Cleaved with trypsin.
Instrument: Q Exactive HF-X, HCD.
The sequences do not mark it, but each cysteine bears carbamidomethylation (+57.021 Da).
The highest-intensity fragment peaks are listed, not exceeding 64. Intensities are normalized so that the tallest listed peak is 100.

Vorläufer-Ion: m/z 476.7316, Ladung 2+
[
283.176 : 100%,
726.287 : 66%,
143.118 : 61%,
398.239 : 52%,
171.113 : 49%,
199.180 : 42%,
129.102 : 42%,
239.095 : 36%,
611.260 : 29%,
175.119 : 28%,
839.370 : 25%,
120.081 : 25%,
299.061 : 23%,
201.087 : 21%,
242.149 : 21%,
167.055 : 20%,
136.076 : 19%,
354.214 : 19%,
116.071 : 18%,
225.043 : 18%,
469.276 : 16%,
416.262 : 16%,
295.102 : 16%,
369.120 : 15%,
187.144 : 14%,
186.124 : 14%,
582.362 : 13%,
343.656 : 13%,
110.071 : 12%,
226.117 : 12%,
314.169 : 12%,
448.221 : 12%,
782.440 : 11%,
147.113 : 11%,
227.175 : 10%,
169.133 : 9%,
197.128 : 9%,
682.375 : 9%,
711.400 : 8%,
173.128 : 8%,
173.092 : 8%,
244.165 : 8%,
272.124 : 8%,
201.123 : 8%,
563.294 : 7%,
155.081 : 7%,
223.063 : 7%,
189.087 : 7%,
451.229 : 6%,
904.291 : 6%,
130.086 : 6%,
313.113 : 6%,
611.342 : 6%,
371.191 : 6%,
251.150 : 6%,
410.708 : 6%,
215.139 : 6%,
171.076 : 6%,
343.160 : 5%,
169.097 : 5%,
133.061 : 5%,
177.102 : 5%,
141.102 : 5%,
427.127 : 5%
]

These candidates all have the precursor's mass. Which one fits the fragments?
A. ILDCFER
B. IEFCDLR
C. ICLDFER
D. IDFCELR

Answer A: ILDCFER. Compare the matched b and y ions: 6 for A, 2 for B, 3 for C and 2 for D.

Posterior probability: 0.99
Ions assigned:
120.081 → immonium F
175.119 → y(1)
199.180 → a(2)
227.175 → b(2)
451.229 → y(3)
611.260 → y(4)
726.287 → y(5)
839.370 → y(6)